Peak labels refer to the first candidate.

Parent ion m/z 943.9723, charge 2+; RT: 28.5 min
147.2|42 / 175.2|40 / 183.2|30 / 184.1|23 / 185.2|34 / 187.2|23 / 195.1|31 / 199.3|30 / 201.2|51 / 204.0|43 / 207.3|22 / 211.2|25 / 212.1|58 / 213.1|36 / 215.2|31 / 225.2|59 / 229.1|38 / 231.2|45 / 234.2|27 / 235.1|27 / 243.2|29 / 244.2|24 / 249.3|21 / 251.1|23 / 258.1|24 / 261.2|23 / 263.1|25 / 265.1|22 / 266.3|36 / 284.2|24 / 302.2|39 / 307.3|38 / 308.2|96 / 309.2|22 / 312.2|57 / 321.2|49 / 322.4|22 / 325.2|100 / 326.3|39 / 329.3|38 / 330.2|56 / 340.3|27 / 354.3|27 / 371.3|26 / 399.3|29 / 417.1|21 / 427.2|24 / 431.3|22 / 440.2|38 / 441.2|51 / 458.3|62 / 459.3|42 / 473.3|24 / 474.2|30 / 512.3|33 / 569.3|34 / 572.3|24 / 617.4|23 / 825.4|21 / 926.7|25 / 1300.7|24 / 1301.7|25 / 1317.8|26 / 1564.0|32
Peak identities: [(325.2, "b3"), (308.2, "b3-NH3"), (458.3, "y4"), (212.1, "b2"), (441.2, "y4-NH3"), (321.2, "y3"), (147.2, "y1"), (307.3, "b3-H2O"), (440.2, "y4-H2O"), (569.3, "b5-H2O"), (195.1, "b2-NH3"), (234.2, "y2"), (1300.7, "y11"), (825.4, "b7")]
Leading candidate: NPIFDHTTNLYLHSSK
Confidence in the match: 99%
Monoisotopic mass: 1885.9323 Da
Share of listed intensity explained: 30%
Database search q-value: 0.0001

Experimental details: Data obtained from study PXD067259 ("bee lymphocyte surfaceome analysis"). In terms of species, the sample is from Apis mellifera. Recorded for this sample: material: hemocytes; extract: cell-surface tryptic shaving peptides. Digestion protease: trypsin. Instrument: Orbitrap Exploris 240 (fragmentation by HCD). Expect fragment mass errors of up to 0.5 m/z.